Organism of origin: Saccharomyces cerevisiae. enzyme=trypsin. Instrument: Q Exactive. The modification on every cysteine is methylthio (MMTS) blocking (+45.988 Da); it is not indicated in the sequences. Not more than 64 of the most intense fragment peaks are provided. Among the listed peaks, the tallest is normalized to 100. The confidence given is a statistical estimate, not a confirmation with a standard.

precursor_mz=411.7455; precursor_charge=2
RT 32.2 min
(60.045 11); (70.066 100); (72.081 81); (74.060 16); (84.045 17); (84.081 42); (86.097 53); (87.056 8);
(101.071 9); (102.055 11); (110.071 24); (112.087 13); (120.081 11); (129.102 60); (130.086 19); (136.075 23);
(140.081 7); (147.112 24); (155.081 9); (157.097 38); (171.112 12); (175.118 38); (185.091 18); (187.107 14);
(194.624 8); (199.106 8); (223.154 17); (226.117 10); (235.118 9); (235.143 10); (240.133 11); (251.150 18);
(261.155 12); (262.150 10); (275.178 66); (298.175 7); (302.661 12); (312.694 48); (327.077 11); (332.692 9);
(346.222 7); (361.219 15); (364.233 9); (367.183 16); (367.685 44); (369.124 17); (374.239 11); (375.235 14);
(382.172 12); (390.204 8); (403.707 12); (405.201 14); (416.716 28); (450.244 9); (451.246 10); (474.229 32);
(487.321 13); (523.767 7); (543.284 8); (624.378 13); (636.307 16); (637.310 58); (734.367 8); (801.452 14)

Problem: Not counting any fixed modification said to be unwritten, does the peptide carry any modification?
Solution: No reportable modification.

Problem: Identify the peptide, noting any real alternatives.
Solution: TPHIINK
Match probability: 99%
Also possible: none

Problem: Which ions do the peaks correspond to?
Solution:
mz,ion
147.11,y1
261.16,y2
374.24,y3
487.32,y4
624.38,y5
312.69,y5^2+
361.22,y6^2+
199.11,b2
129.10,y1-18
130.09,y1-17
74.06,a1
171.11,a2
364.23,internal HII
70.07,immonium P
84.08,immonium K-17
86.10,immonium L/I
87.06,immonium N
110.07,immonium H

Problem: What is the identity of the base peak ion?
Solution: m/z 70.066: immonium P, the immonium ion of proline.

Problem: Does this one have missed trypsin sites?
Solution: None present.

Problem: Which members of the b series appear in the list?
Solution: b2.

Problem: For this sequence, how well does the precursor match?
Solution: Calculation gives m/z 411.7452, hence an error of +0.6 ppm.